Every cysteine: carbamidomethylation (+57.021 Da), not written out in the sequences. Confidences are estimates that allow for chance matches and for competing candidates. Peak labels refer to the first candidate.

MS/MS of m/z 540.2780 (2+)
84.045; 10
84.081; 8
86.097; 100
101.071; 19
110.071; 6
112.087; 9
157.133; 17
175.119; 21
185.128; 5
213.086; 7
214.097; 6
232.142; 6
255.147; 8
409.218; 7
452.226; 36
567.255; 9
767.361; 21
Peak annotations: 175.119 y1+, 232.142 y2+, 452.226 y4+, 567.255 y5+, 767.361 y7+, 185.128 b2+, 157.133 a2+, 84.045 imm Q-NH3, 86.097 imm L/I, 101.071 imm Q, 112.087 imm R-NH3
Sequence: IAQSLDGYGR
Certainty: 99%
Chemical formula: C46H74N14O16
Calculated mass: 1078.5407 Da
Mass error: +0.7 ppm
Bonds covered: 6 of 9

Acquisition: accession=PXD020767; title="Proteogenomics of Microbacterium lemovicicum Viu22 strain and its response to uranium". The biological material was derived from Microbacterium sp. LEw-1055. Recorded for this sample: strain: Viu22. The proteins were cleaved with trypsin. Spectra from Q Exactive HF.